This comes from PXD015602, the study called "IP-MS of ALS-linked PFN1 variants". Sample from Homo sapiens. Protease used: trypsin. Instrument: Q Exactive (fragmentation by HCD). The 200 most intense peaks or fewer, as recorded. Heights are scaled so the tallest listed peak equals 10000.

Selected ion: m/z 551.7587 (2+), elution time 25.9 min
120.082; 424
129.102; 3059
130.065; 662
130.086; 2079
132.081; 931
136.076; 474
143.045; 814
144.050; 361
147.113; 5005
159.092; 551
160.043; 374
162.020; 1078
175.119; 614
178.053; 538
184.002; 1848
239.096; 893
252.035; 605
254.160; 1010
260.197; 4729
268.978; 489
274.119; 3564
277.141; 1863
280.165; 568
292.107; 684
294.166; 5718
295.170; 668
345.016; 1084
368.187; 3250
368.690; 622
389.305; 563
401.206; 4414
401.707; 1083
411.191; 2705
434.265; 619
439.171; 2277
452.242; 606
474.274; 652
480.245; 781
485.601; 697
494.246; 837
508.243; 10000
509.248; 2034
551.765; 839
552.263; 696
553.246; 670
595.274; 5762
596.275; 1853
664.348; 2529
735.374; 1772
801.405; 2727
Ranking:
  DWHRPC(+47.98)LK, highly likely
Mods: trioxidation on C6
Chemical formula: C47H71N15O14S
Theoretical neutral mass: 1101.5026 Da
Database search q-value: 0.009
Taxon: Homo sapiens
Measured neutral mass: 1101.503 Da
Order not shown by the fragments: none
Explained peaks: y4 = 508.243 | b4 = 595.274 | int. HR = 294.166 | y1 = 147.113 | y2 = 260.197 | y6++ = 401.206 | a2 = 274.119 | y1-H2O = 129.102 | y6 = 801.405 | y3 = 411.191 | y5 = 664.348 | b3 = 439.171 | y1-NH3 = 130.086 | y4 M+1 = 509.248 | b4 M+1 = 596.275 | y6++ M+1 = 401.707 | int. RP = 254.160 | y7++ = 494.246 | int. WHR = 480.245 | int. HR M+1 = 295.170 | immonium W = 159.092